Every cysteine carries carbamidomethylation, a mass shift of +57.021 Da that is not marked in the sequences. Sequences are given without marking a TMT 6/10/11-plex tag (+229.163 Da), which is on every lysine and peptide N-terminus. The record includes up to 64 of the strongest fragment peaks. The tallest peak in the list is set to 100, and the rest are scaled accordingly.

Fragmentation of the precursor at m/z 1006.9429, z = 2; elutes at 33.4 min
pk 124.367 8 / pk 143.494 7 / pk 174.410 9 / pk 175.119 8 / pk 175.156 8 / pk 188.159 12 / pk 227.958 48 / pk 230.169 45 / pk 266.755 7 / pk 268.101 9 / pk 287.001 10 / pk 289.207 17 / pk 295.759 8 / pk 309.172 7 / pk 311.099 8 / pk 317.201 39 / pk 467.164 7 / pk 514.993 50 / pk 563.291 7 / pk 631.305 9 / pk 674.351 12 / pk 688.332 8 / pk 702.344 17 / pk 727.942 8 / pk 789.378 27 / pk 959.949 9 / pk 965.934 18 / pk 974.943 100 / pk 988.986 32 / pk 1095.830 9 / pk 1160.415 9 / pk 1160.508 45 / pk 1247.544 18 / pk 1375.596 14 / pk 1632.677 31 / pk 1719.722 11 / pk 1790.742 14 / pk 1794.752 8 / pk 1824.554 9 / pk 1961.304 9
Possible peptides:
1. SPCGASPSCQATGSGM(ox)GR (high, 90%)
Modifications: oxidation on M16 | Intensity explained: 54% | Bonds covered: 5 of 17 | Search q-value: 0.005 | Neutral mass: 2011.871 Da | Order not shown by the fragments: P2-G4, P7-G17
Assigned peaks:
pk 124.367 8 n/a / pk 143.494 7 n/a / pk 174.410 9 n/a / pk 175.119 8 y(1) / pk 175.156 8 n/a / pk 188.159 12 n/a / pk 227.958 48 n/a / pk 230.169 45 cleaved tag / pk 266.755 7 n/a / pk 268.101 9 n/a / pk 287.001 10 n/a / pk 289.207 17 a(1) / pk 295.759 8 n/a / pk 309.172 7 n/a / pk 311.099 8 n/a / pk 317.201 39 b(1) / pk 467.164 7 n/a / pk 514.993 50 n/a / pk 563.291 7 n/a / pk 631.305 9 b(4) / pk 674.351 12 a(5) / pk 688.332 8 y(8)-CH4SO / pk 702.344 17 b(5) / pk 727.942 8 n/a / pk 789.378 27 b(6) / pk 959.949 9 n/a / pk 965.934 18 n/a / pk 974.943 100 prec-CH4SO++ / pk 988.986 32 n/a / pk 1095.830 9 n/a / pk 1160.415 9 n/a / pk 1160.508 45 y(12)-CH4SO / pk 1247.544 18 y(13)-CH4SO / pk 1375.596 14 y(15)-CH4SO / pk 1632.677 31 y(17)-CH4SO / pk 1719.722 11 n/a / pk 1790.742 14 n/a / pk 1794.752 8 n/a / pk 1824.554 9 n/a / pk 1961.304 9 n/a

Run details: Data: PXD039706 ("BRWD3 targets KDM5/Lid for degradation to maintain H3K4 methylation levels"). Taxonomy: Drosophila melanogaster. Experimental condition: material: embryos; time: 18-24 h after egg laying; extract: anti-HA immunoprecipitation; mixed conditions: BRWD3-HA IP and Oregon-R control IP, 3 replicates each. Protease used: trypsin. MS/MS on Orbitrap Fusion, fragmentation by HCD.